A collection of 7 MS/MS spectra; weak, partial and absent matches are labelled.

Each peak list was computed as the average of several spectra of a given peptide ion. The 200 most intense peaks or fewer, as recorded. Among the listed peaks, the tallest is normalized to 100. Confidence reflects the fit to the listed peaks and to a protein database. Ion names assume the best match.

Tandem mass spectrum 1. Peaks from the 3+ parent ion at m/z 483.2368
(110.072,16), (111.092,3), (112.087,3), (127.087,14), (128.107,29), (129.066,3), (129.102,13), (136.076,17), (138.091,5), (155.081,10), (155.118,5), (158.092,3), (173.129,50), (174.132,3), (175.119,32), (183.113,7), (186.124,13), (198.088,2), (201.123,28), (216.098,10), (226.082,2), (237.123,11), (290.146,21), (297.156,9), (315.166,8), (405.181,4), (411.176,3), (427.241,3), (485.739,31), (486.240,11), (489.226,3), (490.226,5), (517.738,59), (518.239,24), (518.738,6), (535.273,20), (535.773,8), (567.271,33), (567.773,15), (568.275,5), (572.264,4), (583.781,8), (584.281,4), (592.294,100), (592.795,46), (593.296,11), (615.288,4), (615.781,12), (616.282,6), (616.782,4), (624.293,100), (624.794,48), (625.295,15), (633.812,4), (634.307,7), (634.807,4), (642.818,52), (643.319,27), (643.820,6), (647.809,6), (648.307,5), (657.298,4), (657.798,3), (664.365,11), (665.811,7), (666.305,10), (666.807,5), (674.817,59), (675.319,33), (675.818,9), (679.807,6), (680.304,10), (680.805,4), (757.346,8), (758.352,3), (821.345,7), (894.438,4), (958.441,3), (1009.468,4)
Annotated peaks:
- 175.119: y1 +R
- 290.146: y2 +D
- 490.226: y4 +AE
- 821.345: y7 +PSM[Oxidation]
- 411.176: y7^2
- 489.226: y8^2 +R
- 517.738: y9^2 +G
- 567.271: y10^2 +V
- 624.293: y11^2 +N
- 674.817: y12^2 +T
- 201.123: b2 +VT
- 315.166: b3 +N
- 158.092: y1-NH3
- 757.346: y7-CH4SO
- 485.739: y9-CH4SO^2
- 535.273: y10-CH4SO^2
- 592.294: y11-CH4SO^2
- 615.288: y11-H2O^2
- 615.781: y11-NH3^2
- 642.818: y12-CH4SO^2
- 665.811: y12-H2O^2
- 666.305: y12-NH3^2
- 183.113: b2-H2O
- 297.156: b3-H2O
- 173.129: a2
- 198.088: internal TN-H2O
- 216.098: internal TN
- 427.241: internal NVGR
- 112.087: imm. R-NH3
- 174.132: a2 13C
- 486.240: y9-CH4SO^2 13C
- 518.239: y9^2 13C
- 518.738: y9^2 13C2
- 535.773: y10-CH4SO^2 13C
- 567.773: y10^2 13C
- 568.275: y10^2 13C2
- 592.795: y11-CH4SO^2 13C
- 593.296: y11-CH4SO^2 13C2
- 616.282: y11-NH3^2 13C
- 616.782: y11-NH3^2 13C2
- 624.794: y11^2 13C
- 625.295: y11^2 13C2
- 643.319: y12-CH4SO^2 13C
- 643.820: y12-CH4SO^2 13C2
- 666.807: y12-NH3^2 13C
- 675.319: y12^2 13C
- 675.818: y12^2 13C2
- 758.352: y7-CH4SO 13C
Interpretation: VTNVGRPSM[Oxidation]AEDR (prob. 99%)
Intensity explained: 80%

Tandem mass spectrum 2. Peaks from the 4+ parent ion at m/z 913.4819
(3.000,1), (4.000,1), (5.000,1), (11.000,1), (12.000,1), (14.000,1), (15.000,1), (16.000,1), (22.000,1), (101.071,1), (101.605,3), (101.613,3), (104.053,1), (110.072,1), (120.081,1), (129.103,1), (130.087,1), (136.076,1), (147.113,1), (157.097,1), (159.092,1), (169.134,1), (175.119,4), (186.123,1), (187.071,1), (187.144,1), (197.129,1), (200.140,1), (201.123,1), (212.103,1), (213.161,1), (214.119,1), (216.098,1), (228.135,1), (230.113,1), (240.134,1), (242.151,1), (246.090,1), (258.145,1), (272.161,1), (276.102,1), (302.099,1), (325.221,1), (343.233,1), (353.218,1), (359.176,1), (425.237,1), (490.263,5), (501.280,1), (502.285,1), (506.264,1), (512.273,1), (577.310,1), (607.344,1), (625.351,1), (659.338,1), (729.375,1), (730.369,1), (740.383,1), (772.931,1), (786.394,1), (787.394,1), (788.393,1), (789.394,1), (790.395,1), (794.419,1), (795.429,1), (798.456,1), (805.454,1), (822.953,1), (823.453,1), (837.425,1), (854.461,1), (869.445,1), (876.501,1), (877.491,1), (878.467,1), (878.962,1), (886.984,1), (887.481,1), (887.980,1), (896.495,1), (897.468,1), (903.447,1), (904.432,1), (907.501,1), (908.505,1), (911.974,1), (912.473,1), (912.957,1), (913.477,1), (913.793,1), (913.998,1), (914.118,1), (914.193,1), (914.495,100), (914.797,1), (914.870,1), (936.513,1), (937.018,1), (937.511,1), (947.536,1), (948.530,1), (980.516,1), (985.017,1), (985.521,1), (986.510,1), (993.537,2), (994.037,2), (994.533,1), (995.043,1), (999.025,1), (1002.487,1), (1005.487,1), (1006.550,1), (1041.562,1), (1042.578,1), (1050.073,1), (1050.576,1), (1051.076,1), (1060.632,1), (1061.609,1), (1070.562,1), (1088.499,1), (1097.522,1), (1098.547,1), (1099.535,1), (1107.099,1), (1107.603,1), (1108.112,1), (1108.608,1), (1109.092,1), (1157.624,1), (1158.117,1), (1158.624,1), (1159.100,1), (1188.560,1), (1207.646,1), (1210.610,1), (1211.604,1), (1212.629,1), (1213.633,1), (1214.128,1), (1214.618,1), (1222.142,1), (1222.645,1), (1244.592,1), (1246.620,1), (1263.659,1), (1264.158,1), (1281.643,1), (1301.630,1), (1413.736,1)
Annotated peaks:
- 175.119: y1 +R
- 903.447: y7
- 659.338: y11^2
- 822.953: y14^2 +TLL
- 886.984: y15^2 +Q
- 936.513: y16^2 +V
- 157.097: b2 +VG
- 258.145: b3 +T
- 805.454: b8
- 876.501: b9 +A
- 947.536: b10 +A
- 1060.632: b11 +L
- 1207.646: b12 +M[Oxidation]
- 1070.562: y9-NH3
- 1413.736: y12-NH3
- 878.467: y15-NH3^2
- 985.017: y17-H2O^2
- 985.521: y17-NH3^2
- 1041.562: y18-H2O^2
- 1213.633: y21-H2O^2
- 240.134: b3-H2O
- 353.218: b4-H2O
- 1159.100: b22-NH3^2
- 129.103: a2
- 913.477: precursor^4
- 272.161: internal GTL
- 506.264: internal PSHLA
- 577.310: internal PSHLAA
- 101.071: imm. Q
- 104.053: imm. M
- 110.072: imm. H
- 823.453: y14^2 13C
- 877.491: b9 13C
- 878.962: y15-NH3^2 13C
- 887.481: y15^2 13C
- 887.980: y15^2 13C2
- 937.018: y16^2 13C
- 937.511: y16^2 13C2
- 948.530: b10 13C
- 1214.128: y21-H2O^2 13C
- 1214.618: y21-H2O^2 13C2
Interpretation: VGTLPSHLAALM[Oxidation]QTN[Deamidated]IN[Deamidated]VQTLLTEAILTENRDR (prob. 65%) / VGTLPSHLAALM[Oxidation]Q[Deamidated]TN[Deamidated]INVQTLLTEAILTENRDR (prob. 25%)
Too few site-determining ions to place the modification firmly.

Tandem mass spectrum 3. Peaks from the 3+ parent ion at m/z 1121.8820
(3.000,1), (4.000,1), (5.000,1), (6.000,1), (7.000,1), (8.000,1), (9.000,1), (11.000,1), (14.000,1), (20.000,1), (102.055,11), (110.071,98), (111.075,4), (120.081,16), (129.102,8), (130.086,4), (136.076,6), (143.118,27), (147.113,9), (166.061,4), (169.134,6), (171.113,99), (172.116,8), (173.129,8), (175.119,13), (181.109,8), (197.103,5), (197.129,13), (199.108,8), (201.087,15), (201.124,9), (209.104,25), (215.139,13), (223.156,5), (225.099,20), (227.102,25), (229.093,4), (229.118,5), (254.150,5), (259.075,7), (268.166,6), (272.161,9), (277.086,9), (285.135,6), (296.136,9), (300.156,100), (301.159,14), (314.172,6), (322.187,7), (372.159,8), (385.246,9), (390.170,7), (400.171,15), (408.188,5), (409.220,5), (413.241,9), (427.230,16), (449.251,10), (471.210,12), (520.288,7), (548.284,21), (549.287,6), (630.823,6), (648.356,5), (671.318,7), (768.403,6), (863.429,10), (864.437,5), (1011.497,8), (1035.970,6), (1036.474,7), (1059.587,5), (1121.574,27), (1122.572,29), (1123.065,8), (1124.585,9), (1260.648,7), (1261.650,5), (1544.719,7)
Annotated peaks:
- 427.230: y4
- 768.403: y7 +NNL
- 1544.719: y14
- 171.113: b2 +VA
- 300.156: b3 +E
- 413.241: b4 +I
- 1059.587: b10
- 322.187: y3-H2O
- 409.220: y4-H2O
- 143.118: a2
- 272.161: a3
- 385.246: a4
- 173.129: internal LS-CO
- 181.109: internal HA-CO
- 197.103: internal SH-CO
- 199.108: internal PE-CO
- 201.087: internal AE
- 201.124: internal LS
- 209.104: internal HA
- 225.099: internal SH
- 227.102: internal PE
- 229.093: internal NN
- 229.118: internal DI
- 285.135: internal HF
- 296.136: internal SHA
- 314.172: internal AEI
- 548.284: internal PELHA
- 102.055: imm. E
- 110.071: imm. H
- 120.081: imm. F
- 111.075: imm. H 13C
- 172.116: b2 13C
- 301.159: b3 13C
- 549.287: internal PELHA 13C
Interpretation: VAEIPELHAVSEFIHFAC[Carbamidomethyl]TSEDINNLSHAL (prob. 60%)

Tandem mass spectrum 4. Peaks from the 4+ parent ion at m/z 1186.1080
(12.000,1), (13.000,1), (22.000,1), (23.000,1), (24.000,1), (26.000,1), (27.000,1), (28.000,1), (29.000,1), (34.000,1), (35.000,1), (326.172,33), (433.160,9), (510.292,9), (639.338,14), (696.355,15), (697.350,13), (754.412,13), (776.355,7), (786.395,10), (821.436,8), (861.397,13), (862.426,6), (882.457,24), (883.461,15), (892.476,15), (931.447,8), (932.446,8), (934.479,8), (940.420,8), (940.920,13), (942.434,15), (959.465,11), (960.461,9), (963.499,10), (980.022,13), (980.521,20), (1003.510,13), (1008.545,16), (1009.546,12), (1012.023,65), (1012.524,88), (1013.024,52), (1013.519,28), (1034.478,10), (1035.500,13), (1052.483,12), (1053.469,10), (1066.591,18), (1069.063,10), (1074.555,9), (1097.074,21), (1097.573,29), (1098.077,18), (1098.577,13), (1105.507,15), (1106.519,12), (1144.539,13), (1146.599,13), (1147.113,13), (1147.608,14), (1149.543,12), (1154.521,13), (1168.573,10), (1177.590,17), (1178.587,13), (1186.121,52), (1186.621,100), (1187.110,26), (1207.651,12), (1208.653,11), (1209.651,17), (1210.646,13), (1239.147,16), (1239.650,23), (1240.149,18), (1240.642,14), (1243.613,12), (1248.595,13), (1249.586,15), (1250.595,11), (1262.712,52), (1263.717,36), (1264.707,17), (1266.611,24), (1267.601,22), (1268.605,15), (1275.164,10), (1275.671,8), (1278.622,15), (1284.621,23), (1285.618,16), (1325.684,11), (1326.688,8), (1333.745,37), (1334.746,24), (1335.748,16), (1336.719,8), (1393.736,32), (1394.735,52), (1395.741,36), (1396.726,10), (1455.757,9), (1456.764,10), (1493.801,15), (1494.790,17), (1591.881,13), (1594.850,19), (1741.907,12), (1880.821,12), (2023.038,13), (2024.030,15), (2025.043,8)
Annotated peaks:
- 754.412: y6
- 1066.591: y10
- 1262.712: y12 +PV
- 1333.745: y13 +A
- 963.499: y19^2
- 2023.038: y20 +P
- 1012.023: y20^2
- 1097.074: y22^2 +GL
- 1146.599: y23^2 +V
- 1239.147: y25^2 +GQ
- 1284.621: b12
- 980.022: y20-CH4SO^2
- 1003.510: y20-NH3^2
- 1052.483: b10-H2O
- 1266.611: b12-H2O
- 1186.121: precursor^4
- 326.172: internal PVE
- 433.160: internal PMGM[Oxidation]
- 510.292: internal PVEIA
- 639.338: internal PVEIAE
- 980.521: y20-CH4SO^2 13C
- 1012.524: y20^2 13C
- 1013.024: y20^2 13C2
- 1013.519: y20^2 13C3
- 1053.469: b10-H2O 13C
- 1097.573: y22^2 13C
- 1098.077: y22^2 13C2
- 1098.577: y22^2 13C3
- 1147.113: y23^2 13C
- 1147.608: y23^2 13C2
- 1239.650: y25^2 13C
- 1240.149: y25^2 13C2
- 1240.642: y25^2 13C3
- 1263.717: y12 13C
- 1264.707: y12 13C2
- 1267.601: b12-H2O 13C
- 1268.605: b12-H2O 13C2
- 1285.618: b12 13C
- 1334.746: y13 13C
- 1335.748: y13 13C2
- 2024.030: y20 13C
- 2025.043: y20 13C2
Interpretation: VSFSYDGNTVTLPVEIAEGLTAGQVGLPMGM[Oxidation]SGIAPVLAGAHLEDLK (prob. 35%) / VSFSYDGNTVTLPVEIAEGLTAGQVGLPM[Oxidation]GMSGIAPVLAGAHLEDLK (prob. 20%)
Too few site-determining ions to place the modification firmly.

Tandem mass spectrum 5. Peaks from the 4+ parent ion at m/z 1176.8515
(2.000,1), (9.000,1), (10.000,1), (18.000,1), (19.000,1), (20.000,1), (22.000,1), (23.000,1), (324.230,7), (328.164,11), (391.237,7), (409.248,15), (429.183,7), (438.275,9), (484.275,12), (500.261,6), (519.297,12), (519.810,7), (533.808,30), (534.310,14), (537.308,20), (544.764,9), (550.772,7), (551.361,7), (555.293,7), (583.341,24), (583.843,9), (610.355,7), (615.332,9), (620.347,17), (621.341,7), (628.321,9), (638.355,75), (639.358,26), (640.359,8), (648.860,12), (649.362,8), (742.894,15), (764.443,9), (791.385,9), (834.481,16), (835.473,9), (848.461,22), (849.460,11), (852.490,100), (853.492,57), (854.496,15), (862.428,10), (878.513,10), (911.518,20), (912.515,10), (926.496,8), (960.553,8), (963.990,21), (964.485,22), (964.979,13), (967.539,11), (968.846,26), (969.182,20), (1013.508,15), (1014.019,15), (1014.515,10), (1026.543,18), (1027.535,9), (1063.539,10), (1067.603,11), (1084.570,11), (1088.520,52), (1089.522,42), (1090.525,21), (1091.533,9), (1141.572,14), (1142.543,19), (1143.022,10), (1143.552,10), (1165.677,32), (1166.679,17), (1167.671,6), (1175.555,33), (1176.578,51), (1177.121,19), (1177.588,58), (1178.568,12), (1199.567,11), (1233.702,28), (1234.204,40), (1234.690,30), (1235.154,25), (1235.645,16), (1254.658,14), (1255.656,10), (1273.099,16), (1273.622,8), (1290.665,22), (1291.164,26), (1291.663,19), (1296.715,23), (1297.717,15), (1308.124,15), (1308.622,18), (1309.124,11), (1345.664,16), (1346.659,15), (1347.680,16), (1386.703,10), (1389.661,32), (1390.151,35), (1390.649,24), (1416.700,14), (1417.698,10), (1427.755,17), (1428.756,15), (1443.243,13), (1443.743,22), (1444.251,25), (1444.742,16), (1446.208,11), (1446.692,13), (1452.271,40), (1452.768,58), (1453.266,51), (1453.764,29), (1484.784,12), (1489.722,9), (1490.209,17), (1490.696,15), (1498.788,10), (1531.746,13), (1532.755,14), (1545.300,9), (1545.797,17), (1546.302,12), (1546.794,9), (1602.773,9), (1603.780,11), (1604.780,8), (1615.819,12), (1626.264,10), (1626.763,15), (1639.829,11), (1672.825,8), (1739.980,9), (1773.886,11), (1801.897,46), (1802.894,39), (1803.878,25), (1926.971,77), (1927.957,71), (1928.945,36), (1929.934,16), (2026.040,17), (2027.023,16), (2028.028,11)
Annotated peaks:
- 764.443: y7
- 911.518: y8 +F
- 1026.543: y9 +D
- 1141.572: y10 +D
- 1254.658: y11 +L
- 1498.788: y13 +IM
- 500.261: y13^3
- 1926.971: y17
- 963.990: y17^2
- 2026.040: y18 +V
- 1013.508: y18^2
- 1452.271: y26^2
- 1545.300: y28^2 +GE
- 967.539: b9
- 484.275: b9^2
- 533.808: b10^2 +V
- 1165.677: b11 +V
- 583.341: b11^2
- 1296.715: b12 +M
- 648.860: b12^2
- 1427.755: b13 +M
- 1484.784: b14 +G
- 742.894: b14^2
- 1615.819: b15 +M
- 1672.825: b16 +G
- 1801.897: b17 +E
- 1290.665: b24^2
- 1443.243: y26-H2O^2
- 621.341: b6-H2O
- 835.473: b8-H2O
- 1773.886: a17
- 324.230: internal PLL
- 328.164: internal NNV
- 429.183: internal PAME
- 438.275: internal PLLN
- 551.361: internal PLLNL
- 534.310: b10^2 13C
- 583.843: b11^2 13C
- 649.362: b12^2 13C
- 912.515: y8 13C
- 964.485: y17^2 13C
- 964.979: y17^2 13C2
- 1014.019: y18^2 13C
- 1014.515: y18^2 13C2
- 1027.535: y9 13C
- 1166.679: b11 13C
- 1167.671: b11 13C2
- 1255.656: y11 13C
- 1291.164: b24^2 13C
- 1291.663: b24^2 13C2
- 1297.717: b12 13C
- 1428.756: b13 13C
- 1443.743: y26-H2O^2 13C
- 1444.251: y26-H2O^2 13C2
- 1444.742: y26-H2O^2 13C3
- 1452.768: y26^2 13C
- 1453.266: y26^2 13C2
- 1453.764: y26^2 13C3
- 1545.797: y28^2 13C
- 1546.302: y28^2 13C2
- 1546.794: y28^2 13C3
- 1802.894: b17 13C
- 1803.878: b17 13C2
- 1927.957: y17 13C
- 1928.945: y17 13C2
- 1929.934: y17 13C3
- 2027.023: y18 13C
- 2028.028: y18 13C2
Interpretation: VTGQRPITNVVMMGMGEPLLNLNNVVPAMEIMLDDFGFGLSKR (prob. 90%)
Intensity explained: 47%

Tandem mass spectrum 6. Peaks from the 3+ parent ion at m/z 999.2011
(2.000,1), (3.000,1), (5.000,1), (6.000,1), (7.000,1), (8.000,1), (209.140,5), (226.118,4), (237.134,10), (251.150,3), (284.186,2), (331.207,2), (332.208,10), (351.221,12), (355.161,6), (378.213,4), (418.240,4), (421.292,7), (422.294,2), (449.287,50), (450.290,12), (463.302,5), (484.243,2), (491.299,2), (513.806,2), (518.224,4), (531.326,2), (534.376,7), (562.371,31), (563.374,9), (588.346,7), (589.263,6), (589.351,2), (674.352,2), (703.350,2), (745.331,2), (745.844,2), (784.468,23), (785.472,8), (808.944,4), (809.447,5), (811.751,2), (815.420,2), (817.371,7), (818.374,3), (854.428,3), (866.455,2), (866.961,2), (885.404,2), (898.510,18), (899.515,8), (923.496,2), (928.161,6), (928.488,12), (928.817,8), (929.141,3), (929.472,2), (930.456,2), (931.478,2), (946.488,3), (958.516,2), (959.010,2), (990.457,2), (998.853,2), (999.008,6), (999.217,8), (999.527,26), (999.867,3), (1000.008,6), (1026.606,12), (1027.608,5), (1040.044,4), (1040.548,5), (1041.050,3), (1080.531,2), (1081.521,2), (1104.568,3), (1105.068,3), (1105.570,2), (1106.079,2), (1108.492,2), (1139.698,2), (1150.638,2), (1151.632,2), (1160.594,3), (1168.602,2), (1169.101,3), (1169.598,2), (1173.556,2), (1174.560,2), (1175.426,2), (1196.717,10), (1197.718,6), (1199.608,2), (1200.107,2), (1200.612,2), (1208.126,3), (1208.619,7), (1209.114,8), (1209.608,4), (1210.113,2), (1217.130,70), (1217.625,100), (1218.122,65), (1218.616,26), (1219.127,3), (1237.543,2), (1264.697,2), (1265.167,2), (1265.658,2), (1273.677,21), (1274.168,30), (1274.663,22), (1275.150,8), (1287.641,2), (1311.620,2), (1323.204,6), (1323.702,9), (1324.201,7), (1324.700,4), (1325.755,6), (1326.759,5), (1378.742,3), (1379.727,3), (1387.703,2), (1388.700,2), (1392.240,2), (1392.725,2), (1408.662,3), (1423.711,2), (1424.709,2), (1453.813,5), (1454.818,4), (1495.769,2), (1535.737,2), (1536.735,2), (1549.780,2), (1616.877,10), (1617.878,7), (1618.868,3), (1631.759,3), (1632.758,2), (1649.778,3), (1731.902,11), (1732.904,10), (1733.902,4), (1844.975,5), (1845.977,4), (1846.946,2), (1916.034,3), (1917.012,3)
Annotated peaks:
- 331.207: y3 +GVR
- 418.240: y4 +S
- 531.326: y5 +L
- 588.346: y6 +G
- 784.468: y8 +PV
- 898.510: y9 +N
- 1026.606: y10 +K
- 513.806: y10^2
- 1139.698: y11 +I
- 1196.717: y12 +G
- 1325.755: y13 +E
- 1453.813: y14 +Q
- 1616.877: y15 +Y
- 808.944: y15^2
- 1731.902: y16 +D
- 866.455: y16^2
- 1844.975: y17 +I
- 1916.034: y18 +A
- 958.516: y18^2
- 1040.044: y19^2 +Y
- 1104.568: y20^2 +E
- 928.488: y25^3
- 449.287: b4
- 562.371: b5 +I
- 1264.697: b11
- 1379.727: b12 +D
- 1208.619: y22-H2O^2
- 332.208: b3-H2O
- 421.292: a4
- 534.376: a5
- 209.140: internal HV-CO
- 237.134: internal HV
- 251.150: internal LH
- 463.302: internal LHVI
- 422.294: a4 13C
- 450.290: b4 13C
- 563.374: b5 13C
- 589.351: y6 13C
- 785.472: y8 13C
- 809.447: y15^2 13C
- 866.961: y16^2 13C
- 899.515: y9 13C
- 928.817: y25^3 13C
- 929.141: y25^3 13C2
- 929.472: y25^3 13C3
- 959.010: y18^2 13C
- 1027.608: y10 13C
- 1040.548: y19^2 13C
- 1041.050: y19^2 13C2
- 1105.068: y20^2 13C
- 1105.570: y20^2 13C2
- 1106.079: y20^2 13C3
- 1197.718: y12 13C
- 1209.114: y22-H2O^2 13C
- 1209.608: y22-H2O^2 13C2
- 1210.113: y22-H2O^2 13C3
- 1326.759: y13 13C
- 1454.818: y14 13C
- 1617.878: y15 13C
- 1618.868: y15 13C2
- 1732.904: y16 13C
- 1733.902: y16 13C2
- 1845.977: y17 13C
- 1917.012: y18 13C
Interpretation: VLHVIPQ[Deamidated]EYAIDYQEGIKNPVGLSGVR (prob. 99%)
Intensity explained: 42%

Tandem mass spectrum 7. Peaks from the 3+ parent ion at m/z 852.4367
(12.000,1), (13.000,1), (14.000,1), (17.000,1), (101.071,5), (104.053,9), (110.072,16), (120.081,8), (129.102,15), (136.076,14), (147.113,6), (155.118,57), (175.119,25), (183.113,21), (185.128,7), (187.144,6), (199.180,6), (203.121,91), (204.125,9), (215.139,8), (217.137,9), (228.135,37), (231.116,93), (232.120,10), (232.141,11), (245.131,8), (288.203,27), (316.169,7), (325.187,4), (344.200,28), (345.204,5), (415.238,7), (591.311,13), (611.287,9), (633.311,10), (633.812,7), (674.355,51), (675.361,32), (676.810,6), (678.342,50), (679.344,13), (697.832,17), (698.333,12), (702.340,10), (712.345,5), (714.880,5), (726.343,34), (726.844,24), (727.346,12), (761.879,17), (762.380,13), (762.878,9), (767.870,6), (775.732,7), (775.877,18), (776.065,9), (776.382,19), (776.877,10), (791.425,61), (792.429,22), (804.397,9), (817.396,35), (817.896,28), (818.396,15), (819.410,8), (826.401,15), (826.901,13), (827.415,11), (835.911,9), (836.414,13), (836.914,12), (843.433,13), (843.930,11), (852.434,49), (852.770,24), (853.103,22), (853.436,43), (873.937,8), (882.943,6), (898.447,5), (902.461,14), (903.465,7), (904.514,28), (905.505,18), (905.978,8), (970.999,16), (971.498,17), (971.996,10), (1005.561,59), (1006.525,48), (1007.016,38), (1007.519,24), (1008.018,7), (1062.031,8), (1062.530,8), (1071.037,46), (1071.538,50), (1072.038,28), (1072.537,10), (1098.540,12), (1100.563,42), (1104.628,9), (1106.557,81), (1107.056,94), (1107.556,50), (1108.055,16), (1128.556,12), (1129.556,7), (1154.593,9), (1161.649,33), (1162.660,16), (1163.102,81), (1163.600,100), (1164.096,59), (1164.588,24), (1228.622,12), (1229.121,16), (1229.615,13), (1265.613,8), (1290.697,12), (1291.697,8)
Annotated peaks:
- 175.119: y1 +R
- 288.203: y2 +L
- 591.311: y5 +SSE
- 678.342: y6 +S
- 791.425: y7 +L
- 904.514: y8 +I
- 1005.561: y9 +T
- 1104.628: y10 +V
- 1161.649: y11 +G
- 1290.697: y12 +E
- 970.999: y17^2
- 1006.525: y18^2 +A
- 1071.037: y19^2 +E
- 1106.557: y20^2 +A
- 1163.102: y21^2 +L
- 775.732: y21^3
- 1228.622: y22^2 +M
- 819.410: y22^3
- 231.116: b2 +VM
- 344.200: b3 +L
- 415.238: b4 +A
- 902.461: b8
- 1128.556: b10 +PE
- 1265.613: b11 +H
- 633.311: b11^2
- 697.832: b12^2 +E
- 726.343: b13^2 +G
- 775.877: b14^2 +V
- 826.401: b15^2 +T
- 882.943: b16^2 +I
- 1062.031: y19-H2O^2
- 1154.593: y21-NH3^2
- 817.396: b15-H2O^2
- 873.937: b16-H2O^2
- 203.121: a2
- 1100.563: a10
- 852.434: precursor^3
- 185.128: internal LA
- 187.144: internal TI-CO
- 215.139: internal TI
- 217.137: internal ML-CO
- 245.131: internal ML
- 316.169: internal MLA
- 104.053: imm. M
- 110.072: imm. H
- 204.125: a2 13C
- 232.120: b2 13C
- 345.204: b3 13C
- 633.812: b11^2 13C
- 679.344: y6 13C
- 698.333: b12^2 13C
- 726.844: b13^2 13C
- 727.346: b13^2 13C2
- 776.065: y21^3 13C
- 776.382: b14^2 13C
- 776.877: b14^2 13C2
- 792.429: y7 13C
- 817.896: b15-H2O^2 13C
- 818.396: b15-H2O^2 13C2
- 826.901: b15^2 13C
- 827.415: b15^2 13C2
- 852.770: precursor^3 13C
- 853.103: precursor^3 13C2
- 853.436: precursor^3 13C3
- 903.465: b8 13C
- 905.505: y8 13C
- 971.498: y17^2 13C
- 971.996: y17^2 13C2
- 1007.016: y18^2 13C
- 1007.519: y18^2 13C2
- 1008.018: y18^2 13C3
- 1062.530: y19-H2O^2 13C
- 1071.538: y19^2 13C
- 1072.038: y19^2 13C2
- 1072.537: y19^2 13C3
- 1107.056: y20^2 13C
- 1107.556: y20^2 13C2
- 1108.055: y20^2 13C3
- 1129.556: b10 13C
- 1162.660: y11 13C
- 1163.600: y21^2 13C
- 1164.096: y21^2 13C2
- 1164.588: y21^2 13C3
- 1229.121: y22^2 13C
- 1229.615: y22^2 13C2
- 1291.697: y12 13C
Interpretation: VMLAEAMRPEHEGVTILSSSELR (prob. 99%)
Intensity explained: 83%

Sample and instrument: This one is from Escherichia coli. For these spectra the fragmentation method was HCD.